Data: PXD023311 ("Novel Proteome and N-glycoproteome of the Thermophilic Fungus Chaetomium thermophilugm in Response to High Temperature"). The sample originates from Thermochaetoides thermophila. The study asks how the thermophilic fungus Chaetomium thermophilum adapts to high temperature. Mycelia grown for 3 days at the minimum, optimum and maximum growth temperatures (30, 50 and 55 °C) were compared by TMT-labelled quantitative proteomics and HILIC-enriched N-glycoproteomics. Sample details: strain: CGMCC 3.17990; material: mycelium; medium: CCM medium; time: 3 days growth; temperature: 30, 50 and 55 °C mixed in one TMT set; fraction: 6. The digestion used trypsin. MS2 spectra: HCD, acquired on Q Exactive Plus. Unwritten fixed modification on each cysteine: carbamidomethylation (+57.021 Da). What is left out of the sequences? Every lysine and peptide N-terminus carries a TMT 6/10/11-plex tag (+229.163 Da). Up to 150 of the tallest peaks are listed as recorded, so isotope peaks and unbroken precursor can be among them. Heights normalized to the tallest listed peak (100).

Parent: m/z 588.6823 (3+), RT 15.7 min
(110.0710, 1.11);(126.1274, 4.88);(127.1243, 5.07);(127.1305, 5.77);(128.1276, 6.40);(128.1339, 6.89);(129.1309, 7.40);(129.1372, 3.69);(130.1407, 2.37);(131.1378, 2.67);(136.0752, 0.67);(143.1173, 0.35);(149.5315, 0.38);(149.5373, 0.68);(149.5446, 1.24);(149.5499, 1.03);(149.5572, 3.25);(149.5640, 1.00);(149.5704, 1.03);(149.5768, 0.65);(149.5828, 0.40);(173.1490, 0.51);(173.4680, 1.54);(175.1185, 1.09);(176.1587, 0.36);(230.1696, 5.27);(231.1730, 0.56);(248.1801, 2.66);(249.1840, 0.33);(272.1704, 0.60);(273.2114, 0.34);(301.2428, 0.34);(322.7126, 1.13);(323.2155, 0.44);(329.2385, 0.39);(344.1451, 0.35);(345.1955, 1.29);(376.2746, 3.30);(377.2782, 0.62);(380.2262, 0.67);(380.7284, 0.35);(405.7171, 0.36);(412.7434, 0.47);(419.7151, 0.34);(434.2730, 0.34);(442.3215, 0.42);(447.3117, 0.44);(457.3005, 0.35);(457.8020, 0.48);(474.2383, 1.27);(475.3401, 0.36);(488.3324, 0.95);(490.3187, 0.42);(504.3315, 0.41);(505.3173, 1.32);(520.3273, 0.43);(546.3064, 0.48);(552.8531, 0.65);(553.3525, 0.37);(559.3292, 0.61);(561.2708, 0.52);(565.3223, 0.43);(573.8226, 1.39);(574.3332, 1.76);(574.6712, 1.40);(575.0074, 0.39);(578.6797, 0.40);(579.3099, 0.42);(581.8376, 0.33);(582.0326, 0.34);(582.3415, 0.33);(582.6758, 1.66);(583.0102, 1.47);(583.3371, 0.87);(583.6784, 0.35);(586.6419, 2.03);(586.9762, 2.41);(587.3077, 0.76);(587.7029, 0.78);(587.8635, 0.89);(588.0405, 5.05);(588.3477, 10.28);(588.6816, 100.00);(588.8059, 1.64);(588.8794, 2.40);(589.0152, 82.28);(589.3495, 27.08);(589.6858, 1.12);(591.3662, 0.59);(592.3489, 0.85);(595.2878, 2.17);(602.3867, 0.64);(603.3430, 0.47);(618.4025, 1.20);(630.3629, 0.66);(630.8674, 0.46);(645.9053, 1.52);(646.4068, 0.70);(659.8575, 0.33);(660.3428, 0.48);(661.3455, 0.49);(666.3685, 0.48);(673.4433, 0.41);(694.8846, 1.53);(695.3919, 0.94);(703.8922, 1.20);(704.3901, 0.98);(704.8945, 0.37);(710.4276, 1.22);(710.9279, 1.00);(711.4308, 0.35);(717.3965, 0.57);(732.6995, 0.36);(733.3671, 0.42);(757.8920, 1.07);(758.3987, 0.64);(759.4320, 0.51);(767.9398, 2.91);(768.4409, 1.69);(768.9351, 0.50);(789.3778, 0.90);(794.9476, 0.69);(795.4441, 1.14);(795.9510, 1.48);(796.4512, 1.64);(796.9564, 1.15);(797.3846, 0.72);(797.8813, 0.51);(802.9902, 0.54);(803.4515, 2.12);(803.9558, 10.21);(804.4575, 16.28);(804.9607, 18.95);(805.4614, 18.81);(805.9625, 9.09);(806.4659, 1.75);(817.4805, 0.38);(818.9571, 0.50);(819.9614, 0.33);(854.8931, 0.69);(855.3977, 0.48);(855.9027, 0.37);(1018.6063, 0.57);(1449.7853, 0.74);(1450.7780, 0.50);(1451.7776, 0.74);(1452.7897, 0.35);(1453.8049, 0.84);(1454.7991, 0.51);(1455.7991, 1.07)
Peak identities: 126.1274 [reporter ion], 127.1243 [reporter ion], 127.1305 [reporter ion], 128.1276 [reporter ion], 128.1339 [reporter ion], 129.1309 [reporter ion], 129.1372 [reporter ion], 130.1407 [reporter ion], 131.1378 [reporter ion], 230.1696 [cleaved tag], 231.1730 [cleaved tag M+1], 345.1955 [b_1], 376.2746 [y_1], 377.2782 [y_1 M+1], 474.2383 [b_2], 488.3324 [y_4++], 505.3173 [y_2], 552.8531 [y_5++], 553.3525 [y_5++ M+1], 561.2708 [b_3], 573.8226 [b_6++], 582.6758 [parent-H2O+++], 583.0102 [parent-H2O+++ M+1], 588.6816 [parent+++], 589.0152 [parent+++ M+1], 589.3495 [parent+++ M+2], 589.6858 [parent+++ M+3], 602.3867 [y_6++], 618.4025 [y_3], 630.3629 [b_7++], 630.8674 [b_7++ M+1], 645.9053 [y_7++], 646.4068 [y_7++ M+1], 660.3428 [b_4], 694.8846 [b_8++], 695.3919 [b_8++ M+1], 710.4276 [y_8++], 710.9279 [y_8++ M+1], 711.4308 [y_8++ M+2], 789.3778 [b_5]
Candidate peptides:
1. DESVEKLEK - 0.99
Elemental formula: C69[13C]12H137N14[15N]3O25
Calculated monoisotopic mass: 1763.0285 Da
Mass error: -2.0 ppm
Organism: Chaetomium thermophilum